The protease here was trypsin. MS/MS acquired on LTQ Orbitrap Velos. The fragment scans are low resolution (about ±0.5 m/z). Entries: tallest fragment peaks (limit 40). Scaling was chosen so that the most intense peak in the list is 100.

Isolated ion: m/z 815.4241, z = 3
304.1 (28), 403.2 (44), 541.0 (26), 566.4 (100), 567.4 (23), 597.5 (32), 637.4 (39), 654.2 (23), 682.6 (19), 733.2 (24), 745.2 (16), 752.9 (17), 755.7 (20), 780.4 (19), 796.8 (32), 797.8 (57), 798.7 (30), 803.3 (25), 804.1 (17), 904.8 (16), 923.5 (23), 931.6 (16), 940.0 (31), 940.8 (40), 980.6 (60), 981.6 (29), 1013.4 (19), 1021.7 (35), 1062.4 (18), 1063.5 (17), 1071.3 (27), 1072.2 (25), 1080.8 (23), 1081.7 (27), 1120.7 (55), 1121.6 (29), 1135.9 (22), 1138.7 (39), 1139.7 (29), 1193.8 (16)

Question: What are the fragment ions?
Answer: 304.1 (y2); 403.2 (y3); 566.4 (y4); 637.4 (y5); 923.5 (y8); 980.6 (y9); 1081.7 (y10); 1138.7 (y11); 1080.8 (b10); 541.0 (b10^2+); 1193.8 (b11); 597.5 (b11^2+); 654.2 (b12^2+); 682.6 (b13^2+); 733.2 (b14^2+); 904.8 (b18^2+); 940.0 (b19^2+); 1021.7 (b20^2+); 1071.3 (b21^2+); 1135.9 (b22^2+); 567.4 (y4 13C); 1139.7 (y11 13C)

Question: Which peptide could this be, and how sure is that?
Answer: YHNPDVIAAVILGTGTNAAYVER, 99%

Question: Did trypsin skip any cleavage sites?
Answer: Missed sites: 0.